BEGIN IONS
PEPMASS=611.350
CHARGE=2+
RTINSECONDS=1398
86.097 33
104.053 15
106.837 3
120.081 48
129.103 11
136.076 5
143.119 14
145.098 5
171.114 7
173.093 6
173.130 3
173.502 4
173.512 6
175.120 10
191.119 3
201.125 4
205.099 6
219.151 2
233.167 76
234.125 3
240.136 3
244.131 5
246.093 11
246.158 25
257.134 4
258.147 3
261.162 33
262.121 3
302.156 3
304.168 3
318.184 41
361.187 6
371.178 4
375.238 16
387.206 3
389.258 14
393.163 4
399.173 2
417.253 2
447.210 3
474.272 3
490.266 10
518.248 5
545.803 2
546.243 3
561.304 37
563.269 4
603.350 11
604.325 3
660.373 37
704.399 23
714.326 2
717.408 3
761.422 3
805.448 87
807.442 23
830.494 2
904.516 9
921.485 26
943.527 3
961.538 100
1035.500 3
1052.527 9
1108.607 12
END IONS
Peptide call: LFGVTTLDSIR (prob. 99%)
Explained intensity: 63%
Bond coverage: 9 of 10
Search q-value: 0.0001
Protein: Malate dehydrogenase, mitochondrial (MDH1, P17505)
Position in protein: 161-171
Measured neutral mass: 1220.685 Da
Residues the ladder does not order: S9-I10
What each peak is: {"y9": 961.538, "y7": 805.448, "a2": 233.167, "immonium F": 120.081, "b3": 318.184, "b2": 261.162, "immonium L/I": 86.097, "y6": 704.399, "y3": 375.238, "a4": 389.258, "y10": 1108.607, "y5": 603.350, "y1": 175.120, "y4": 490.266, "y8": 904.516, "internal-FG": 205.099, "internal-VT": 201.125, "internal-FGV": 304.168, "internal-GVT": 258.147, "internal-GVT-H2O": 240.136, "y9-H2O": 943.527, "internal-VT-CO": 173.130, "b4": 417.253, "y10-H2O++": 545.803}

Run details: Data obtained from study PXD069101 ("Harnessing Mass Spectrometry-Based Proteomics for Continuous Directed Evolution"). Biological source: Saccharomyces cerevisiae. Conditions of this sample: method: nano C18 LC, Orbitrap Fusion DDA, label-free. The enzyme used for digestion was trypsin. These are HCD spectra.